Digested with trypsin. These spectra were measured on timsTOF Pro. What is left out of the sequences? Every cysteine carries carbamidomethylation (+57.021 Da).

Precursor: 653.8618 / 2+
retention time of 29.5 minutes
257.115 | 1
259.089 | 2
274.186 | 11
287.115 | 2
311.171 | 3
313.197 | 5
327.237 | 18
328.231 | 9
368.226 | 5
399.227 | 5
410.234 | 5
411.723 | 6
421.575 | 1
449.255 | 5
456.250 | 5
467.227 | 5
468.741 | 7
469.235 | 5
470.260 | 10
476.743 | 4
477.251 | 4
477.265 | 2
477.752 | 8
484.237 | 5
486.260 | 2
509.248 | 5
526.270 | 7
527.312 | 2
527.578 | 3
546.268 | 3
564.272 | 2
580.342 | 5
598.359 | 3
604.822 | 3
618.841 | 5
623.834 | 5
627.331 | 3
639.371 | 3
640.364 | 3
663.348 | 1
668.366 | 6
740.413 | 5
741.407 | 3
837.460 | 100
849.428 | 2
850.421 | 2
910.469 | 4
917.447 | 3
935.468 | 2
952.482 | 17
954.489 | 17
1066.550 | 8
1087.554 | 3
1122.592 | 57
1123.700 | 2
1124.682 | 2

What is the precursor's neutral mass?
1305.709 Da [(m/z − 1.00728) × 2].

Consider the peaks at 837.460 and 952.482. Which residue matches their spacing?
The distance between the peaks is 115.022, which fits the residue mass of aspartate (D), 115.027.

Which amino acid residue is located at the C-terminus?
It is arginine (R).

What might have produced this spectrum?
AIGLDPTLHDVR
Certainty: 0.99

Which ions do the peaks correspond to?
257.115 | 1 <unknown>
259.089 | 2 <unknown>
274.186 | 11 <y2>
287.115 | 2 <unknown>
311.171 | 3 <unknown>
313.197 | 5 <unknown>
327.237 | 18 <unknown>
328.231 | 9 <unknown>
368.226 | 5 <unknown>
399.227 | 5 <unknown>
410.234 | 5 <y7-H2O++>
411.723 | 6 <unknown>
421.575 | 1 <unknown>
449.255 | 5 <unknown>
456.250 | 5 <unknown>
467.227 | 5 <TLHD internal>
468.741 | 7 <unknown>
469.235 | 5 <unknown>
470.260 | 10 <b5>
476.743 | 4 <y8++>
477.251 | 4 <unknown>
477.265 | 2 <unknown>
477.752 | 8 <unknown>
484.237 | 5 <unknown>
486.260 | 2 <unknown>
509.248 | 5 <y4-NH3>
526.270 | 7 <y4>
527.312 | 2 <unknown>
527.578 | 3 <unknown>
546.268 | 3 <unknown>
564.272 | 2 <PTLHD internal>
580.342 | 5 <unknown>
598.359 | 3 <unknown>
604.822 | 3 <unknown>
618.841 | 5 <unknown>
623.834 | 5 <unknown>
627.331 | 3 <unknown>
639.371 | 3 <unknown>
640.364 | 3 <a7>
663.348 | 1 <PTLHDV internal>
668.366 | 6 <b7>
740.413 | 5 <y6>
741.407 | 3 <unknown>
837.460 | 100 <y7>
849.428 | 2 <unknown>
850.421 | 2 <unknown>
910.469 | 4 <unknown>
917.447 | 3 <unknown>
935.468 | 2 <y8-NH3>
952.482 | 17 <y8>
954.489 | 17 <unknown>
1066.550 | 8 <unknown>
1087.554 | 3 <unknown>
1122.592 | 57 <y10>
1123.700 | 2 <unknown>
1124.682 | 2 <unknown>

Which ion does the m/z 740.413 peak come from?
The signal at m/z 740.413 corresponds to y6, namely the last 6 residues (TLHDVR), charge 1+.

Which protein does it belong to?
Glycine--tRNA ligase alpha subunit (glyQ, Q57EW2), residues 102 to 113.

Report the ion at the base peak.
The signal at m/z 837.460 is annotated y7: the last 7 residues (PTLHDVR), charge 1+.

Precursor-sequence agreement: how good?
Expected m/z 653.8593; deviation +3.8 ppm.